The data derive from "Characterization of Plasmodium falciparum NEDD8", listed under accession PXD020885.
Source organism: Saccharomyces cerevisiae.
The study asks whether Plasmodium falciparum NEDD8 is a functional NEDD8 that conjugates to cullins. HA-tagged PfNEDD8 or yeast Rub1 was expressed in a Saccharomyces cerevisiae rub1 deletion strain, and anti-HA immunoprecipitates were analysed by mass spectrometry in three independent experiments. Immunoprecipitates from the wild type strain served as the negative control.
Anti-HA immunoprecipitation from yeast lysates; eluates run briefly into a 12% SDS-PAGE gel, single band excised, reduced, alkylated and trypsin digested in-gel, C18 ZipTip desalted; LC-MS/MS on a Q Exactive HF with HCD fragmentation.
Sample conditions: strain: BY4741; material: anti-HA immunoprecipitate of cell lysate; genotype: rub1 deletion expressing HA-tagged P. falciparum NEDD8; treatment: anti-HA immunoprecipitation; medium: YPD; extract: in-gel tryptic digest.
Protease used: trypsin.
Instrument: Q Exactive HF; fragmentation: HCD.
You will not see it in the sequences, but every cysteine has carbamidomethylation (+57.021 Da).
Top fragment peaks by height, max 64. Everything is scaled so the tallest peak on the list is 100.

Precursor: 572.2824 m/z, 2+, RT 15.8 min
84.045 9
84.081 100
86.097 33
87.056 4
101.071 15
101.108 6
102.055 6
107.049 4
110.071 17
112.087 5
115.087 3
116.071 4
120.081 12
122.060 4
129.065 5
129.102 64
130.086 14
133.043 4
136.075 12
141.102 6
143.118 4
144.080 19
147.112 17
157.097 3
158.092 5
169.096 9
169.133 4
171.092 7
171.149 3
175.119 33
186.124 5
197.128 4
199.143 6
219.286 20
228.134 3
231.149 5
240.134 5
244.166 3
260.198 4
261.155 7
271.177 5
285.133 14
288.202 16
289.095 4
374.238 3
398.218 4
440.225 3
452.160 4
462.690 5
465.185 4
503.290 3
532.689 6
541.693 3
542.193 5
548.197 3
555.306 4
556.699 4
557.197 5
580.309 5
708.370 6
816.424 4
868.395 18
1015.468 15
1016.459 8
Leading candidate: KFCQYEIR (confident, 99%)
Modifications: only the fixed ones
Formula: C51H78N14O14S
Calculated monoisotopic mass: 1142.5543 Da
Mass error: -3.5 ppm
Explained intensity: 48%
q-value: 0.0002
Order taken from the database: Y5-E6
Interpreted peaks: 84.045 imm E-18 | 84.081 imm K-17 | 86.097 imm L/I | 101.071 imm Q | 101.108 a1 | 102.055 imm E | 112.087 imm R-17 | 120.081 imm F | 133.043 imm C(cam) | 136.075 imm Y | 158.092 y1-17 | 175.119 y1 | 271.177 y2-17 | 288.202 y2 | 452.160 int(CQY) | 580.309 y4 | 708.370 y5 | 868.395 y6 | 1015.468 y7